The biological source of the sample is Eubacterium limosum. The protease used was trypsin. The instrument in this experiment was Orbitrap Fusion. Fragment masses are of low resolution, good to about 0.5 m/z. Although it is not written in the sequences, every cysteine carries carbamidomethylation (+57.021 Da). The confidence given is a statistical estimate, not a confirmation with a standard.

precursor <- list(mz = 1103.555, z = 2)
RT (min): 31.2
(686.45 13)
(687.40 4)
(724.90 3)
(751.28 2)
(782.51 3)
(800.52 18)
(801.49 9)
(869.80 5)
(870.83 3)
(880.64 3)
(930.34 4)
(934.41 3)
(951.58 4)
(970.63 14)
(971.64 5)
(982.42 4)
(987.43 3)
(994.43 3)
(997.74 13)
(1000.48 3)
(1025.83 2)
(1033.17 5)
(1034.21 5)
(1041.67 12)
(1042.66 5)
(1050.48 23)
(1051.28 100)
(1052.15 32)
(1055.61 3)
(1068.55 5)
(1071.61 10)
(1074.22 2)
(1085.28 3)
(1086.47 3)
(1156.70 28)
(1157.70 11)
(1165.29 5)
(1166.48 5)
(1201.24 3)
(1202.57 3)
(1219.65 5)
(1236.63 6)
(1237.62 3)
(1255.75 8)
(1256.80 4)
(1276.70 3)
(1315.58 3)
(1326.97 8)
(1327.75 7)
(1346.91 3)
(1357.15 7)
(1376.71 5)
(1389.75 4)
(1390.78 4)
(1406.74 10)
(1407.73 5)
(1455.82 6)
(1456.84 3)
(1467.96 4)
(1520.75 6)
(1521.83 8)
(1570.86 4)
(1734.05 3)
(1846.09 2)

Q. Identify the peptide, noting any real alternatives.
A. IVNM(ox)NYEAVDAGINPDILTK, firm, 99%

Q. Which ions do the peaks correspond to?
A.
686.45: y6+
800.52: y7+
970.63: y9+
1041.67: y10+
1156.70: y11+
1255.75: y12+
1455.82: y14+
997.74: y18++
751.28: b6+
951.58: b8+
1050.48: b9+
1236.63: b11+
1406.74: b13+
1520.75: b14+
782.51: y7-H2O+
934.41: b8-NH3+
1219.65: b11-NH3+
1276.70: b12-NH3+
1389.75: b13-NH3+
687.40: y6+ M+1
801.49: y7+ M+1
971.64: y9+ M+1
1042.66: y10+ M+1
1157.70: y11+ M+1
1237.62: b11+ M+1
1256.80: y12+ M+1
1390.78: b13-NH3+ M+1
1407.73: b13+ M+1
1456.84: y14+ M+1
1521.83: b14+ M+1

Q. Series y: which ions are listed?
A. y6, y7, y9, y10, y11, y12, y14 and y18.

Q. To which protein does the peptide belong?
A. Pyruvate:ferredoxin oxidoreductase (nifJ, A0AAC9W427), residues 596 to 615.

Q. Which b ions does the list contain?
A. b6, b8, b9, b11, b13 and b14.

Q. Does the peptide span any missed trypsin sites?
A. The peptide contains none.